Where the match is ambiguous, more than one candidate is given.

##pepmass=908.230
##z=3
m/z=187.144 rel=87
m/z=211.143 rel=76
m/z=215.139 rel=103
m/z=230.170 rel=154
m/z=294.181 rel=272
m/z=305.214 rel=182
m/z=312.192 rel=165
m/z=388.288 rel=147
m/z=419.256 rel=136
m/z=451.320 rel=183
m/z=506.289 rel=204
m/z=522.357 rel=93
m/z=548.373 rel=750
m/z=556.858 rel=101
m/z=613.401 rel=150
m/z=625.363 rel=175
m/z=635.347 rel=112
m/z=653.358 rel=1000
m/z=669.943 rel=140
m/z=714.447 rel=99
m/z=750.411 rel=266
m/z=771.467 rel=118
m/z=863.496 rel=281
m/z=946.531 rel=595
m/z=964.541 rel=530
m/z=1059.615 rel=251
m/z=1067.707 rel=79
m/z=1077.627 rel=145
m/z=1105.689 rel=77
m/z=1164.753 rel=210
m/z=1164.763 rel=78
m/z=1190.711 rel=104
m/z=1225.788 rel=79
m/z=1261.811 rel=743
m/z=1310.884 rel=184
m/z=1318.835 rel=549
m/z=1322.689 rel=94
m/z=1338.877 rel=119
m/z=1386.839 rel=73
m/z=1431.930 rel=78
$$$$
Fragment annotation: int(IT-CO) = 187.144, int(PI) = 211.143, int(IT) = 215.139, int(PIT-H2O) = 294.181, whole tag = 305.214, int(PIT) = 312.192, b(1) = 419.256, y(1) = 451.320, b(2) = 506.289, y(2) = 548.373, a(3) = 625.363, b(3)-H2O = 635.347, b(3) = 653.358, int(PPSK[+304.2071]) = 714.447, b(4) = 750.411, b(5) = 863.496, b(6)-H2O = 946.531, b(6) = 964.541, b(7)-H2O = 1059.615, y(4) = 1067.707, b(7) = 1077.627, y(5) = 1164.763, b(8) = 1190.711, y(6) = 1261.811, y(7) = 1318.835, b(10)-H2O = 1386.839, y(8) = 1431.930
ID: [+304.2071]-NSFPITIITLGPPSK[+304.2071]PK[+304.2071], 99%
Calculated monoisotopic mass: 2721.6615 Da
Backbone bonds with an ion: 15 of 16
Protein's organism: Mus musculus
Precursor neutral mass: 2721.668 Da
Order taken from the database: S14-K15

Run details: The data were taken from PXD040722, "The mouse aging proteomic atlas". This one is from Mus musculus. Sample conditions: strain: C57BL/6J; genotype: wild type; mixed in run: ages 6, 15, 24 and 30 months. Digestion was done with trypsin. The mass spectrometer used for acquisition was Orbitrap Fusion Lumos.